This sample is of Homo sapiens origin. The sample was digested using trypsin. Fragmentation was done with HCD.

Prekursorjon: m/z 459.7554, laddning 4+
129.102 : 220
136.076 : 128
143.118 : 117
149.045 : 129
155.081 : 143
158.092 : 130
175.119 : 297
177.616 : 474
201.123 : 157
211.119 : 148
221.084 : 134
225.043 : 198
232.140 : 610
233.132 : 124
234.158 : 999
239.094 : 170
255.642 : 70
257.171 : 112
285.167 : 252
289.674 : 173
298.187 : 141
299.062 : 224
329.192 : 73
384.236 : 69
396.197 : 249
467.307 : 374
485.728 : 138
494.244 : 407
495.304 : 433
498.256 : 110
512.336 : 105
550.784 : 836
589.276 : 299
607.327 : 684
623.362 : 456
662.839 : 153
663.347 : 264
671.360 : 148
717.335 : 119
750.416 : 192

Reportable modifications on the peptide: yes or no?
No, there is none to report.

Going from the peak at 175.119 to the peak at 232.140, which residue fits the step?
Observed difference: 57.021. Matching residue: glycine (G). Residue mass: 57.021.

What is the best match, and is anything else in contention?
1. ARGPIQILNRQPMEGR: confident, 99%

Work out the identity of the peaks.
| m/z | ion |
|---|---|
| 155.081 | int GP |
| 158.092 | y(1)-NH3+ |
| 175.119 | y(1)+ |
| 211.119 | b(2)-NH3+ |
| 232.140 | y(2)+ |
| 257.171 | a(3)+ |
| 285.167 | b(3)+ |
| 384.236 | int LNR |
| 467.307 | a(5)+ |
| 485.728 | y(8)-NH3++ |
| 494.244 | y(8)++ |
| 495.304 | b(5)+ |
| 550.784 | y(9)++ |
| 589.276 | y(5)+ |
| 607.327 | y(10)++ |
| 623.362 | b(6)+ |
| 662.839 | y(11)-NH3++ |
| 671.360 | y(11)++ |
| 717.335 | y(6)+ |